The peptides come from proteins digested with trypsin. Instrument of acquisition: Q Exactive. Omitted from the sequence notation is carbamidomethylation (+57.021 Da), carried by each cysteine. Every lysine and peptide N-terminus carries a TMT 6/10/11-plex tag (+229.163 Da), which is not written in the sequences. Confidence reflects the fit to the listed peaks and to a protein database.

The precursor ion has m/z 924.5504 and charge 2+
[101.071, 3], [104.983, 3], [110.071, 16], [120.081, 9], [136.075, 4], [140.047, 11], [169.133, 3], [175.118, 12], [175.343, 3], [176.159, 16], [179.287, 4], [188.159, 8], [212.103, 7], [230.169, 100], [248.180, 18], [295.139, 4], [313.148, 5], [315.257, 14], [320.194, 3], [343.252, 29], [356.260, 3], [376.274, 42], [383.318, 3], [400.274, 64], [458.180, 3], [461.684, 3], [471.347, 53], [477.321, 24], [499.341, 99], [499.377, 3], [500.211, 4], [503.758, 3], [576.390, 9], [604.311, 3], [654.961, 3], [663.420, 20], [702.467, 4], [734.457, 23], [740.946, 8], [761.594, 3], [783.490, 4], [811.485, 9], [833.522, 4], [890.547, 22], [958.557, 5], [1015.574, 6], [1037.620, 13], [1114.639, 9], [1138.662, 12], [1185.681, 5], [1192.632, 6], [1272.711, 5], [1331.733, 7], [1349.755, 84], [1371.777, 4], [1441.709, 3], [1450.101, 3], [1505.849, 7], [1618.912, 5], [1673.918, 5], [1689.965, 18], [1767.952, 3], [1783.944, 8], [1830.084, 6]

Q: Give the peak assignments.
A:
y1 376.274
y2 477.321
y3 576.390
y4 663.420
y5 734.457
y6 833.522
y7 890.547
y8 1037.620
y9 1138.662
y11 1349.755
y13 1505.849
b1 343.252
b2 400.274
b3 499.341
b6 811.485
b7 958.557
b8 1015.574
b9 1114.639
b10 1185.681
b11 1272.711
b12 1371.777
a1 315.257
a3 471.347
a6 783.490
internal PN 212.103
internal PNT-H2O 295.139
internal PNT 313.148
imm. F 120.081
tag ion 230.169

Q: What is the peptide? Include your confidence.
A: LGVPNTFGVASVTK - 0.99

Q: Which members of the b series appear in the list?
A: b1, b2, b3, b6, b7, b8, b9, b10, b11 and b12.

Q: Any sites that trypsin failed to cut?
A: None were missed.